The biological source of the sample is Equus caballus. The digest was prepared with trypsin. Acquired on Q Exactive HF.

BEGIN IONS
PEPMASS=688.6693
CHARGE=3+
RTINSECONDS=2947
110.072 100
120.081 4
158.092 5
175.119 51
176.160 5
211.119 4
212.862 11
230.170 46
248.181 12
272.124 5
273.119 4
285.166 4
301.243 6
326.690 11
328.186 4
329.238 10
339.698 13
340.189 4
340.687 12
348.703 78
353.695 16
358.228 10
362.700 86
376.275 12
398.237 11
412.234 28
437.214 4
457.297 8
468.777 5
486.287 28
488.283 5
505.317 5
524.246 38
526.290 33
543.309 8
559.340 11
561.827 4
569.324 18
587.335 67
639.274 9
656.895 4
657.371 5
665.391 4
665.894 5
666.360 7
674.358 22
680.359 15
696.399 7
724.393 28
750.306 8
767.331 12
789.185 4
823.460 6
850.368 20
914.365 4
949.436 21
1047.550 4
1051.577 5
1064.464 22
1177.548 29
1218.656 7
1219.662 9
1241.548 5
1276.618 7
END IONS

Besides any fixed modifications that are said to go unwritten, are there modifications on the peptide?
Yes. Reportable: a TMT 6/10/11-plex tag on the N-terminus and oxidation on M9.

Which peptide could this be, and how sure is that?
[+229.1629]-QQTHVLDVM[+15.9949]QDSFDR
Match confidence: 0.99

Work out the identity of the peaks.
110.072 (imm. H); 120.081 (imm. F); 158.092 (y1-NH3); 175.119 (y1); 230.170 (intact tag); 273.119 (y2-NH3); 328.186 (int. VLD); 353.695 (b4-H2O++); 358.228 (b1); 362.700 (b4++); 412.234 (b5++); 437.214 (y3); 468.777 (b6++); 486.287 (b2); 524.246 (y4); 526.290 (b7++); 559.340 (a3); 569.324 (b3-H2O); 587.335 (b3); 639.274 (y5); 696.399 (a4); 724.393 (b4); 750.306 (y6-NH3); 767.331 (y6); 823.460 (b5); 850.368 (y7-CH4SO); 914.365 (y7); 949.436 (y8-CH4SO); 1051.577 (b7); 1064.464 (y9-CH4SO); 1177.548 (y10-CH4SO); 1241.548 (y10); 1276.618 (y11-CH4SO)